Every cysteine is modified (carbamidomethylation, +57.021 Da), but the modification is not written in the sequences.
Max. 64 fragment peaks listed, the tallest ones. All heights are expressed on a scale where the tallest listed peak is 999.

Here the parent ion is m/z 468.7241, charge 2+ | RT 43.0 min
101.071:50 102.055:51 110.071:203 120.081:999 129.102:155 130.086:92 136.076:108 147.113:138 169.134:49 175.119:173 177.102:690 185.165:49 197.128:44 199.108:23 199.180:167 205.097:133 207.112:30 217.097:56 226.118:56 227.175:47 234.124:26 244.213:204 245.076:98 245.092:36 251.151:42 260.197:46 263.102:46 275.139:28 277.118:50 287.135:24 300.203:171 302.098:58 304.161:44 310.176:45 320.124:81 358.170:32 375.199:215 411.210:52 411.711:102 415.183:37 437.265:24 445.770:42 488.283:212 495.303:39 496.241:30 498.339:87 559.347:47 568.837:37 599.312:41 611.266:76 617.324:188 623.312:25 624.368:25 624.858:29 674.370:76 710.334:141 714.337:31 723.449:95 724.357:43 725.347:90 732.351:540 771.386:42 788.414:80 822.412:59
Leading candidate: GFDEIAER (near certain, 99%)
Chemical formula: C40H61N11O15
Mass error: -1.3 ppm
Matched intensity: 53%
Bond coverage: 6 of 7
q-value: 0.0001
From protein: Beta'-coat protein (EHI_118050, C4LYY9)
Observed mass: 935.434 Da
Stretches of unproven order: G1-F2
Labelled peaks:
mz,ion
120.081,Imm-F
177.102,a2
732.351,y6
375.199,y3
488.283,y4
617.324,y5
175.119,y1
205.097,b2
245.076,int(DE)
320.124,b3
102.055,Imm-E
263.102,int(FD)
304.161,y2
599.312,y5-H2O
358.170,y3-NH3
714.337,y6-H2O
287.135,y2-NH3

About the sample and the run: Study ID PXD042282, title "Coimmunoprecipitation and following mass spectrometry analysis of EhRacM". The sample was sourced from Entamoeba histolytica HM-1:IMSS. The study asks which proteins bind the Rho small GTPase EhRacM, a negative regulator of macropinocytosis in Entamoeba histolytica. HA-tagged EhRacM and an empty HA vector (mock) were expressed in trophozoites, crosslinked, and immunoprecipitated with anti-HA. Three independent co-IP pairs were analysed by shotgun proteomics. Sample details: strain: HM-1:IMSS; material: trophozoites; genotype: empty vector (pEhEx-HA mock); treatment: DSP crosslinking; medium: BIS medium; extract: anti-HA co-immunoprecipitation eluate. Digest: trypsin. Source instrument: Orbitrap Fusion Lumos.